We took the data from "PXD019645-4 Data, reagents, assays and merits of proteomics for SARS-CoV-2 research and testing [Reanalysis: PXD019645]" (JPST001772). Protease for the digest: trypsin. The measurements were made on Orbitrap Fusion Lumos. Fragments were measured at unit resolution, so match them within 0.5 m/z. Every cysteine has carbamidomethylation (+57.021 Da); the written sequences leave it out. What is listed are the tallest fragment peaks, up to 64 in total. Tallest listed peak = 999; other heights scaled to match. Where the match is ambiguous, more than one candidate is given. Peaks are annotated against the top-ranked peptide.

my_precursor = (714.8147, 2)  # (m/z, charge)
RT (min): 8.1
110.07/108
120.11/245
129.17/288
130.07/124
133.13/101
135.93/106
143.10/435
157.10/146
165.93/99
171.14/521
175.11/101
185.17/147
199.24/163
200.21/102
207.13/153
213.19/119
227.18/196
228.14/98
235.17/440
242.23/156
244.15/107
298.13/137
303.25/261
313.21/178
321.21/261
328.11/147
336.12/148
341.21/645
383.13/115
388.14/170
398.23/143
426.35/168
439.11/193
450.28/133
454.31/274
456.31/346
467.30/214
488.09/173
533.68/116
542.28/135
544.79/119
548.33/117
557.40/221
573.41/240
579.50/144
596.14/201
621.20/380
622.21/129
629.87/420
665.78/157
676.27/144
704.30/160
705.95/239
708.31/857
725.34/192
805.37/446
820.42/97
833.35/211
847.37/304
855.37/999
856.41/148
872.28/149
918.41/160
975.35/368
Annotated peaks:
- y1, 175.11
- y4, 456.31
- y5, 557.40
- y6, 704.30
- y7, 833.35
- b2, 199.24
- b3, 336.12
- b4, 467.30
- b5, 596.14
- b6, 725.34
- b7, 872.28
- y1-18, 157.10
- y2-18, 244.15
- b4-17, 450.28
- b6-17, 708.31
- b7-17, 855.37
- a2, 171.14
- precursor-18^2+, 705.95
- H immonium, 110.07
- F immonium, 120.11
- b7-17 isotope, 856.41
Proposed sequence: [Gln->pyro-Glu]-QSHMEEFTPPSR [confident]
Modifications: cyclisation to pyroglutamate on the N-terminus; Molecular formula: C61H89N17O21S; Calculated mass: 1427.6140 Da; Intensity explained: 39%; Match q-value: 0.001; Neutral mass: 1427.615 Da